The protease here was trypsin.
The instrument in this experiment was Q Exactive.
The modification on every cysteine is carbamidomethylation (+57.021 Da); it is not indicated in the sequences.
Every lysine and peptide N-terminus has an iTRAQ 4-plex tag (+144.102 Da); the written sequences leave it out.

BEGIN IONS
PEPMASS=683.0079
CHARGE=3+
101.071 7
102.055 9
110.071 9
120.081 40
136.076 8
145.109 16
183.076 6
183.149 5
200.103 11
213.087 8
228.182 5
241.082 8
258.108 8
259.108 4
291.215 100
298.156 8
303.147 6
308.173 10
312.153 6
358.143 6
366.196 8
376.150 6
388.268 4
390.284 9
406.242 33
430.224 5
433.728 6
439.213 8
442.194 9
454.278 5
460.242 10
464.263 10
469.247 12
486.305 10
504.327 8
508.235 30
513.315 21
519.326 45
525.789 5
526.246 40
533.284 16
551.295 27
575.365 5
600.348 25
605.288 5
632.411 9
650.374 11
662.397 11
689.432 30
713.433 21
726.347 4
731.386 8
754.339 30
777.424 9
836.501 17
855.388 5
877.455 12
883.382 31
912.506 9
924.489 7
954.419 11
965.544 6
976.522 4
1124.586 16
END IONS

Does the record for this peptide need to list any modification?
No, none.

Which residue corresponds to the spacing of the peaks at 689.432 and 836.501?
Observed difference: 147.069. Matching residue: phenylalanine (F). Residue mass: 147.068.

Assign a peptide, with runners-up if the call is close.
YMSPMEAQEFGILDK, probability 99%

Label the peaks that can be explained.
y1 +K (291.215); y2 +D (406.242); y3 +L (519.326); y4 +I (632.411); y5 +G (689.432); y6 +F (836.501); y7 +E (965.544); b1 +Y (308.173); b2 +M (439.213); b3 +S (526.246); b5 +PM (754.339); b6 +E (883.382); b7 +A (954.419); b3-H2O (508.235); b4-H2O (605.288); a5 (726.347); a6 (855.388); int. AQ (200.103); int. QE (258.108); int. PME (358.143); Imm-Q (101.071); Imm-E (102.055); Imm-F (120.081); Imm-Y (136.076); whole tag (145.109)

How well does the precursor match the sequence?
A theoretical m/z of 683.0088 puts the error at -1.3 ppm.

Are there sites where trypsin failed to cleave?
Zero.